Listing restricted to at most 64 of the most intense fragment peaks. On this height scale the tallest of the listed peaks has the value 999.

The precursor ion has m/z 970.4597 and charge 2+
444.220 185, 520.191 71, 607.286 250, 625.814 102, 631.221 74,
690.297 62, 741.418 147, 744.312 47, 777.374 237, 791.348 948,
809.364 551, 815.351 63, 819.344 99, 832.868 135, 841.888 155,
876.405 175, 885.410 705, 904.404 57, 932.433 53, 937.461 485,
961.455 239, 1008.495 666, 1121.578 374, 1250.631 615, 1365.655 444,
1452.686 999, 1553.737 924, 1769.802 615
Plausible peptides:
1. AVSETSDELAKW[+15.9949]YGPDR [0.90]
PTMs: oxidation on W12 | Elemental formula: C84H126N22O31 | Calculated monoisotopic mass: 1938.8959 Da | Mass error: +4.6 ppm | Bonds covered: 12 of 16 | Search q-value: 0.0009 | Precursor neutral mass: 1938.905 Da
Annotation:
y4: 444.220
y5: 607.286
y10²⁺: 625.814
b7: 690.297
b14²⁺: 777.374
y6-H2O: 791.348
y6: 809.364
b8: 819.344
y14²⁺: 841.888
y15-H2O²⁺: 876.405
y15²⁺: 885.410
b9: 932.433
y7: 937.461
parent-H2O²⁺: 961.455
y8: 1008.495
y9: 1121.578
y10: 1250.631
y11: 1365.655
y12: 1452.686
b14: 1553.737
y15: 1769.802

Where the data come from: The sample was prepared from Arabidopsis thaliana. Conditions of this sample: strain: Col-0; time: 2.5 weeks growth; medium: soil, 16 hour photoperiod. The peptides come from proteins digested with trypsin. Data acquired on Q Exactive.